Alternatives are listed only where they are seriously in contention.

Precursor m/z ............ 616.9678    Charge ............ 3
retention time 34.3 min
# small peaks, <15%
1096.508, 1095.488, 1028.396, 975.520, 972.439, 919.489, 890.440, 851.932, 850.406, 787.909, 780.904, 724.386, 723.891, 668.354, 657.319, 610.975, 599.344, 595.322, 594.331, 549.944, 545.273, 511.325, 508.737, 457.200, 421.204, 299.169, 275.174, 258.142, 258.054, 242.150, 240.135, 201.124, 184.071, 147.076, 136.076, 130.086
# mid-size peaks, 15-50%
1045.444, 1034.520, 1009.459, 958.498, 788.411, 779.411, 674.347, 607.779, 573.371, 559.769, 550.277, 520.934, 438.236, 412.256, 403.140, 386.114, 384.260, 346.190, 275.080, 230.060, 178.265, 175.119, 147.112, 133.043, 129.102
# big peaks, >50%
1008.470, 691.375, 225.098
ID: C(+57.02)NQVNAKDDLPGVYQK (prob. 0.99)
Mods: carbamidomethylation on C1 | Calculated mass: 1847.8836 Da | Error: -1.1 ppm | Intensity explained: 46% | Source protein: Superkiller complex protein 3 (Skic3, F8VPK0) | Protein positions: 87-102 | Protein's organism: Mus musculus | Precursor neutral mass: 1847.882 Da | Residues whose order the peaks leave open: C1-N2, N5-K7, G12-V13
Interpreted peaks:
y6 691.38
y1-H2O 129.10
y6++ 346.19
b3 403.14
y9 1034.52
b2 275.08
a1 133.04
y1 147.11
y3 438.24
b9 1045.44
y14-NH3++ 779.41
y12++ 674.35
b3-NH3 386.11
y14++ iso1 788.41
y1-NH3 130.09
Y immonium 136.08
y5 594.33
int(PGVYQ) 545.27
y2-NH3 258.14
b9-NH3 1028.40
b2-NH3 258.05
y2 275.17
b8-NH3++ 457.20
y13++ 723.89
y8 919.49
y14++ 787.91
y3-NH3 421.20
parent-H2O+++ 610.98

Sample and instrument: Organism: Mus musculus. The study profiles the protein composition of 80S monosomes purified from nine adult mouse tissues to look for tissue-specific ribosome heterogeneity. It also profiles testes at 1, 2, 3 and 4 weeks after birth to follow ribosome composition during testis development. 80S monosomes isolated; proteins extracted in urea buffer, trypsin digested, desalted on tC18 Sep-Pak; nanoLC (Easy-nLC 1200, PepMap C18 trap and 25 cm analytical column) coupled to Orbitrap Fusion Lumos. Sample details: material: liver; time: adult; extract: 80S ribosome (monosome) proteins. Protein digestion was performed with trypsin. Instrument: Orbitrap Fusion Lumos; fragmentation: HCD.